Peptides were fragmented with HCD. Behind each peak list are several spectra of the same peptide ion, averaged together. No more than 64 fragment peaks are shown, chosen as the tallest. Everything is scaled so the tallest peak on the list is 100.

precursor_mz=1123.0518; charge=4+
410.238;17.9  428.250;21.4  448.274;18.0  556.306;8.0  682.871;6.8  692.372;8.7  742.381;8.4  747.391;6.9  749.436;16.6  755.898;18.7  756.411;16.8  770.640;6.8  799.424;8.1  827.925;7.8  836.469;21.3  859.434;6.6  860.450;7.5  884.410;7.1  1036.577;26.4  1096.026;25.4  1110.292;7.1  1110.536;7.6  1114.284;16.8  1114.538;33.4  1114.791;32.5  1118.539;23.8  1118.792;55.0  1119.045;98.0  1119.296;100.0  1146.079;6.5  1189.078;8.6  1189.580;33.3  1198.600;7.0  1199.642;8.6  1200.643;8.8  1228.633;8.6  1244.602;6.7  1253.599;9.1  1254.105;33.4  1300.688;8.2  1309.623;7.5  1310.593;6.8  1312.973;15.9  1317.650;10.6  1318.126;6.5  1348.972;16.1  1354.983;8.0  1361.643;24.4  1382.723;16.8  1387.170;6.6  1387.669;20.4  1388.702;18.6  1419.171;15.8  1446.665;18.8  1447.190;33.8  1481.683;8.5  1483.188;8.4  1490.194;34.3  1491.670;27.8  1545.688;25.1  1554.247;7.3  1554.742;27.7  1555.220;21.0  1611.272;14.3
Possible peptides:
#1 EAKVQWKVDNALQSGNSQESVTEQDSKDSTYSLSSTLTLSK	very strong
Mods: none; Calculated mass: 4488.1780 Da
Peak assignments:
- 1119.296: precursor-NH3++++ M+2
- 1119.045: precursor-NH3++++ M+1
- 1118.792: precursor-NH3++++
- 1490.194: y(28)++
- 1447.190: y(27)++ M+1
- 1036.577: y(10)
- 1096.026: y(20)++
- 1545.688: y(29)-NH3++
- 1118.539: precursor-H2O++++
- 428.250: b(4)
- 836.469: y(8)
- 1387.669: y(38)+++
- 1446.665: y(27)++
- 755.898: b(13)++
- 448.274: y(4)
- 410.238: b(4)-H2O
- 1382.723: b(12)
- 756.411: b(13)++ M+1
- 749.436: y(7)
- 1253.599: y(23)++
- 1200.643: y(11) M+1
- 1199.642: y(11)
- 1189.078: y(22)++
- 1481.683: y(28)-NH3++
- 742.381: b(6)
- 1300.688: y(12)
- 799.424: b(14)++
- 556.306: b(5)
- 827.925: b(15)++
- 1198.600: b(10)
- 747.391: b(13)-NH3++
- 682.871: b(12)-H2O++
- 1244.602: y(23)-H2O++
- 859.434: y(16)++